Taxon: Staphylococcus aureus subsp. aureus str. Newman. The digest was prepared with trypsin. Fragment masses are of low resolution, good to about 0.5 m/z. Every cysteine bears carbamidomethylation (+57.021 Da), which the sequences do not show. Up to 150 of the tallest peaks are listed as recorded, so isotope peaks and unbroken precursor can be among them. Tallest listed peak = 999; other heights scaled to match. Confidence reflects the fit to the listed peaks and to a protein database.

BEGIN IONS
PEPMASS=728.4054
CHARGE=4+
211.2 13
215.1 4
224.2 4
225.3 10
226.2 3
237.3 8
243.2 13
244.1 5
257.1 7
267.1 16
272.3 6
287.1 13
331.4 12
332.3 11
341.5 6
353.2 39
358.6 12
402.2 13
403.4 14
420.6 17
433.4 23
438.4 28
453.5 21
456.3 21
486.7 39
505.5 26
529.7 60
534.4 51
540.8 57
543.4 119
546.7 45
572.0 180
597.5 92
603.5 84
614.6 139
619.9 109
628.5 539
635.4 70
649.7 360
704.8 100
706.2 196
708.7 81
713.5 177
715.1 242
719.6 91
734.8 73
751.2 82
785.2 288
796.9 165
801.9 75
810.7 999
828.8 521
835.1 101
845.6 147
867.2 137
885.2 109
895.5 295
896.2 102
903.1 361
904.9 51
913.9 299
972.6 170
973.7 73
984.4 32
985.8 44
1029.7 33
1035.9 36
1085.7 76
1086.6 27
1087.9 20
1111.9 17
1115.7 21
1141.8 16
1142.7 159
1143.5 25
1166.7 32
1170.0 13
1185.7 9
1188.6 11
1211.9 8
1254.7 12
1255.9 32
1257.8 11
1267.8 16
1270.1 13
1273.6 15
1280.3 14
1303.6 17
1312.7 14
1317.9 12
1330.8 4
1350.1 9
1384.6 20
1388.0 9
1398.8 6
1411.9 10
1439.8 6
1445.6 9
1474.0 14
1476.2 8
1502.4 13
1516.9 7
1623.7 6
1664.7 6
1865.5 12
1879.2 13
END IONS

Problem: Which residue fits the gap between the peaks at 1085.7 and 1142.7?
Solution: With a residue mass of 57.0, glycine (G) matches the gap of 57.0.

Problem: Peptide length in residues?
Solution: 28 residues in total.

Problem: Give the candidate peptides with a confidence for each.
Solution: LGFK[Label:13C(6)15N(2)]EMEEIGLSTGLPLVLHGGTGIPTK[Label:13C(6)15N(2)] [very high, 99%]

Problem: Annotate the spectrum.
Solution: 353.2 (y3), 438.4 (y9^2), 486.7 (b8^2), 505.5 (y5-18), 543.4 (b9^2), 572.0 (b10^2), 603.5 (y19-18^3), 628.5 (b11^2), 649.7 (y13^2), 706.2 (y14^2), 713.5 (b13-18^2), 734.8 (y15^2), 751.2 (b14^2), 785.2 (y16^2), 796.9 (b23^3), 828.8 (y17^2), 885.2 (y18^2), 972.6 (b8), 973.7 (b8 13C), 1085.7 (b9), 1086.6 (b9 13C), 1115.7 (b21^2), 1142.7 (b10), 1143.5 (b10 13C)